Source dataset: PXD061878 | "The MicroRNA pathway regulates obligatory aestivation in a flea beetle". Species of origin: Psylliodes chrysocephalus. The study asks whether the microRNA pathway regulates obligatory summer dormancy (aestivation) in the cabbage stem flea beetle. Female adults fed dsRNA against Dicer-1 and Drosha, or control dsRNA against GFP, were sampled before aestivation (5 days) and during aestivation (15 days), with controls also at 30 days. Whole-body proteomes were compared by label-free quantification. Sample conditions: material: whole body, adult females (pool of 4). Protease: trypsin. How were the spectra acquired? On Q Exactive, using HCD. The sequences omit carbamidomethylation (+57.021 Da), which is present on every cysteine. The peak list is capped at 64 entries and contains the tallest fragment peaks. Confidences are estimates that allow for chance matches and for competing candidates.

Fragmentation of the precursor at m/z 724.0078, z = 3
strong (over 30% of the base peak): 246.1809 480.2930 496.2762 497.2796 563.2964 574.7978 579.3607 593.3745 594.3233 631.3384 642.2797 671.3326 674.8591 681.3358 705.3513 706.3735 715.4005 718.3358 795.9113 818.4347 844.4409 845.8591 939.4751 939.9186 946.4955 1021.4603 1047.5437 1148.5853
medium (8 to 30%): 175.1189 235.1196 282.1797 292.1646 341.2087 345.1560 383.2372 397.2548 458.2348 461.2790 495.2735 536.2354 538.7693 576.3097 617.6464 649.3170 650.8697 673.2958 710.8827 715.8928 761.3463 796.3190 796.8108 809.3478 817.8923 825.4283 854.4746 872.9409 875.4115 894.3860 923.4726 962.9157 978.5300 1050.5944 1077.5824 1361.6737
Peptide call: KYEDICPSTHNMDVPHVK (prob. 99%)
Explained intensity: 34%
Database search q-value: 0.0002
Organism: Psylliodes chrysocephalus
Residues the ladder does not order: P7-T9, M12-D13, V17-K18
Annotated peaks:
- 246.18: y2
- 383.24: y3
- 480.29: y4
- 579.36: y5
- 825.43: y7
- 939.48: y8
- 538.77: y9²⁺
- 1361.67: y12
- 681.34: y12²⁺
- 761.35: y13²⁺
- 817.89: y14²⁺
- 875.41: y15²⁺
- 939.92: y16²⁺
- 1021.46: y17²⁺
- 292.16: b2
- 536.24: b4
- 649.32: b5
- 809.35: b6
- 673.30: b11²⁺
- 796.32: b13²⁺
- 845.86: b14²⁺
- 894.39: b15²⁺
- 962.92: b16²⁺
- 718.34: prec-NH3³⁺